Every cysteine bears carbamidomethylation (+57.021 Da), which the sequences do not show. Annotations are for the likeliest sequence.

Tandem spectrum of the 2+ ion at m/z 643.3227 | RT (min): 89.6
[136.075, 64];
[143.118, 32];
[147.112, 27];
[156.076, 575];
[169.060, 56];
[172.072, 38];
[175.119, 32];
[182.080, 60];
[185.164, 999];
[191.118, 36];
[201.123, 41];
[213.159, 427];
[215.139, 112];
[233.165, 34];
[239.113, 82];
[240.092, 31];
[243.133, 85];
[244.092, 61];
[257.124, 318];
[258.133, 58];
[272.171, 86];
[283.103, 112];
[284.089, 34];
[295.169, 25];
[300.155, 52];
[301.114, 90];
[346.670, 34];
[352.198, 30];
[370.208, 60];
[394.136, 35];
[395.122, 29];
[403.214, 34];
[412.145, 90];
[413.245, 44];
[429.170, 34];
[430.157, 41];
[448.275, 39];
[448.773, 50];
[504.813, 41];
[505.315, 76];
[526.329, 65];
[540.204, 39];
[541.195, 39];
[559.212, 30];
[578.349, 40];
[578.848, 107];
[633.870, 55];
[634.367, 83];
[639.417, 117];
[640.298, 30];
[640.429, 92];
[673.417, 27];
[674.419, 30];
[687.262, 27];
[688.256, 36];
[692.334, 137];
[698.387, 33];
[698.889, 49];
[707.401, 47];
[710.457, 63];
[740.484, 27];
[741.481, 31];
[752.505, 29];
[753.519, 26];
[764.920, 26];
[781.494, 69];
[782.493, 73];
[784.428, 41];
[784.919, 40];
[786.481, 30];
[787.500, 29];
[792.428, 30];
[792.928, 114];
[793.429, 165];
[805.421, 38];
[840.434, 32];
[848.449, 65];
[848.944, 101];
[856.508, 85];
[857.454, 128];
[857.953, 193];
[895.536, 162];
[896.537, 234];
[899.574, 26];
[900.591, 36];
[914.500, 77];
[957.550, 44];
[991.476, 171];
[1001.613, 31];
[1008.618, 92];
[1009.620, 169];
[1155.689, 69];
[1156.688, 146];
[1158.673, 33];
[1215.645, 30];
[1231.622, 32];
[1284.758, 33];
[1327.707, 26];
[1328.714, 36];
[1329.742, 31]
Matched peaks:
y1 182.080
y2 295.169
b3 352.198
b6 692.334
b6^2 346.670
b7 805.421
b7^2 403.214
b9 991.476
imm(Y) 136.075
Best hit: HITPDQLADLY [0.35]
Observed mass: 1284.631 Da

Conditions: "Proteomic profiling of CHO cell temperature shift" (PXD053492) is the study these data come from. organism=Cricetulus griseus. Experimental condition: strain: CHO-K1 (monoclonal antibody producing); material: cells; medium: SFM-II; treatment: temperature shift to 31 °C. The protease used was trypsin. The instrument was Orbitrap Eclipse, and the fragmentation method was HCD.